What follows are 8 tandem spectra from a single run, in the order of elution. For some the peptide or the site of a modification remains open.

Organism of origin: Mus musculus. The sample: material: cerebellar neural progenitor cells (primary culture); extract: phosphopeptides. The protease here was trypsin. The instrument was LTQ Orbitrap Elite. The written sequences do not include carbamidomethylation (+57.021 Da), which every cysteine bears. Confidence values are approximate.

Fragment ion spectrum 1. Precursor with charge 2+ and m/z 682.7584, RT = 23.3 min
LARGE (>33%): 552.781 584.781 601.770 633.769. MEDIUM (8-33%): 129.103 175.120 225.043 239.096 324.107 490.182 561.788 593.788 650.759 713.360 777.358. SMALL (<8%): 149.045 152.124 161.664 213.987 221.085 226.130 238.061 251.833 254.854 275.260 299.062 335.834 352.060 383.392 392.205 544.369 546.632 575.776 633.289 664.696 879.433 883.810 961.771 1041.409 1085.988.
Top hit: RS(ph)PS(ph)PAAM(ox)SER (prob. 0.90)
Intensity explained: 42%
Species: Mus musculus
Residues whose order the peaks leave open: R1-S2, P3-S4, P5-E10
What each peak is: 175.120 -> y(1); 226.130 -> b(2)-H3PO4; 324.107 -> b(2); 490.182 -> b(4)-H3PO4; 633.769 -> parent-H3PO4(2+); 650.759 -> parent-CH4SO(2+); 713.360 -> y(7)-CH4SO; 777.358 -> y(7); 1041.409 -> y(9)

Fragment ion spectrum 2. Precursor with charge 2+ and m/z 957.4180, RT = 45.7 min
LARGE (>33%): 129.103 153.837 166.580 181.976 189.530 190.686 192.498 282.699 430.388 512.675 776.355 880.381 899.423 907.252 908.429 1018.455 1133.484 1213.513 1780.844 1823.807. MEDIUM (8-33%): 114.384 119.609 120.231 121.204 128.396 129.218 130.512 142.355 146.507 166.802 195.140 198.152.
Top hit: GSS(ph)KDLLDNQSQEEQR (prob. 0.45); GS(ph)SKDLLDNQSQEEQR (prob. 0.15)
The doubt is over which residue is modified.
What each peak is under the best match: 776.355 -> y(6); 908.429 -> parent-H3PO4(2+); 1018.455 -> y(8); 1133.484 -> y(9)

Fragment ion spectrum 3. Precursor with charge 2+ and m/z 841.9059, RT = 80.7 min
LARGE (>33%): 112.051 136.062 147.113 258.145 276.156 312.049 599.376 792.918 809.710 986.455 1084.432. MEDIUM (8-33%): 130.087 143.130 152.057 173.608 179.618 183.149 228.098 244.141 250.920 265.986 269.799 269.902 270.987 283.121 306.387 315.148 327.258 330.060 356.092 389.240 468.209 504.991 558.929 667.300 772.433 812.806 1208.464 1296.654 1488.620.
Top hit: SRS(ph)TTELNDPLIEK (prob. 0.35); SRSTT(ph)ELNDPLIEK (prob. 0.25); SRST(ph)TELNDPLIEK (prob. 0.20); S(ph)RSTTELNDPLIEK (prob. 0.05)
The doubt is over which residue is modified.
Species: Mus musculus
What each peak is under the best match: 130.087 -> y(1)-NH3; 147.113 -> y(1); 244.141 -> b(2); 258.145 -> y(2)-H2O; 276.156 -> y(2); 389.240 -> y(3); 599.376 -> y(5); 792.918 -> parent-H3PO4(2+); 986.455 -> b(9)-H3PO4; 1084.432 -> b(9)

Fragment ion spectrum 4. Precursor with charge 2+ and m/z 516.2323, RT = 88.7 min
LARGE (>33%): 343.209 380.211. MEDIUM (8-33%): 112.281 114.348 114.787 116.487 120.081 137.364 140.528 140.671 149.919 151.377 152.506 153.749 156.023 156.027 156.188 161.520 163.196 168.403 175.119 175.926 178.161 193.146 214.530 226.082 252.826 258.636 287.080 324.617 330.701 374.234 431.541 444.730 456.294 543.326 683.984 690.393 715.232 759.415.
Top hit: SSS(ph)FSLPAR (prob. 0.90)
Intensity explained: 44%
Species: Mus musculus
Residues whose order the peaks leave open: S1-S3, P7-A8
What each peak is: 120.081 -> immonium F; 175.119 -> y(1); 343.209 -> y(3); 380.211 -> y(7)-H3PO4(2+); 456.294 -> y(4); 543.326 -> y(5); 690.393 -> y(6); 759.415 -> y(7)-H3PO4

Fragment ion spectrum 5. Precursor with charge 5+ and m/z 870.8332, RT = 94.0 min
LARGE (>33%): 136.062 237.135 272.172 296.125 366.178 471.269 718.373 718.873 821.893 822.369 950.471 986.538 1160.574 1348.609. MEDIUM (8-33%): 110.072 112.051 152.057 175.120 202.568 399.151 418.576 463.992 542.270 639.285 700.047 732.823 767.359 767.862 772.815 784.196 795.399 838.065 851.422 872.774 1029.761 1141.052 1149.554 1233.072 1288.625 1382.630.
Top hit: VHEPPREDTVPPKPVPPVPPPTQHLQPEGDVSQQSGGS(ph)PR (prob. 0.55); VHEPPREDTVPPKPVPPVPPPTQHLQPEGDVSQQS(ph)GGSPR (prob. 0.05)
The doubt is over which residue is modified.
What each peak is under the best match: 110.072 -> immonium H; 175.120 -> y(1); 237.135 -> b(2); 272.172 -> y(2); 366.178 -> b(3); 399.151 -> internal PEGD; 542.270 -> b(5)-H2O; 986.538 -> b(18)(2+); 1141.052 -> y(22)-H3PO4(2+); 1160.574 -> b(10); 1382.630 -> y(14)-H3PO4

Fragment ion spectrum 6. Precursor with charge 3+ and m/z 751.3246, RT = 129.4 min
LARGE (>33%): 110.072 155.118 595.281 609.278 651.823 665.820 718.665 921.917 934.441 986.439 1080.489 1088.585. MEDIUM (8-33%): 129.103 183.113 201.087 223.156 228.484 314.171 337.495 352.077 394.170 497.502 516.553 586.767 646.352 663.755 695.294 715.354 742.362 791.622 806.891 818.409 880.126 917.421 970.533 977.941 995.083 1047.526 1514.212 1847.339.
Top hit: S(ph)IEDDEEGHLICQSGDVLR (prob. 0.90)
Intensity explained: 37%
Species: Mus musculus
Residues whose order the peaks leave open: S1-I2, E7-L10, C12-Q13, S14-R19
What each peak is: 110.072 -> immonium H; 183.113 -> b(2)-H3PO4; 646.352 -> y(6); 718.665 -> parent-H3PO4(3+); 742.362 -> y(13)(2+); 806.891 -> y(14)(2+); 917.421 -> y(8)-NH3; 921.917 -> y(16)(2+); 934.441 -> y(8); 986.439 -> y(17)(2+); 1047.526 -> y(9)

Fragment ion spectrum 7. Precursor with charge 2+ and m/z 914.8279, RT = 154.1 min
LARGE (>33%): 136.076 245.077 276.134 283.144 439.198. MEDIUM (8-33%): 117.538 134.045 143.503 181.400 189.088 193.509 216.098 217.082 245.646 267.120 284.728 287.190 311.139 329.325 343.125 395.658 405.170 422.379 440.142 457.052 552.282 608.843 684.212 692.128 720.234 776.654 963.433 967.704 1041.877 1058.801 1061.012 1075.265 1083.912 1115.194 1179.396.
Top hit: YFQISQDEDGS(ph)ESED (prob. 0.50); YFQISQDEDGSES(ph)ED (prob. 0.35)
The doubt is over which residue is modified.
Species: Mus musculus
What each peak is under the best match: 134.045 -> y(1); 136.076 -> immonium Y; 245.077 -> y(2)-H2O; 283.144 -> a(2); 311.139 -> b(2); 439.198 -> b(3); 552.282 -> b(4); 720.234 -> y(7)-H3PO4; 1179.396 -> y(11)-H3PO4

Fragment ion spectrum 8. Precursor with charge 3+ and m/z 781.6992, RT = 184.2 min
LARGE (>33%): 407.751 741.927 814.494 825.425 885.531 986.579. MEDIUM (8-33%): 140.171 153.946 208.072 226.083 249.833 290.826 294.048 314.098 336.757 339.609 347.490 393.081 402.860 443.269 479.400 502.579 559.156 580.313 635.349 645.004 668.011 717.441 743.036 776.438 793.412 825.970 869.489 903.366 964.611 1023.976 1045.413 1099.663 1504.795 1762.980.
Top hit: ENS(ph)PSVS(ph)PTANITAPFGLKPR (prob. 0.90)
Intensity explained: 61%
Species: Mus musculus
Residues whose order the peaks leave open: E1-S3, P4-V6, P8-N11, F16-R21
What each peak is: 226.083 -> b(2)-H2O; 393.081 -> b(3)-H2O; 407.751 -> y(7)(2+); 443.269 -> y(8)(2+); 645.004 -> y(18)(3+); 717.441 -> y(6); 741.927 -> y(14)(2+); 776.438 -> y(15)-H3PO4(2+); 814.494 -> y(7); 825.425 -> y(15)(2+); 825.970 -> y(16)-H3PO4(2+); 869.489 -> y(17)-H3PO4(2+); 885.531 -> y(8); 986.579 -> y(9); 1099.663 -> y(10)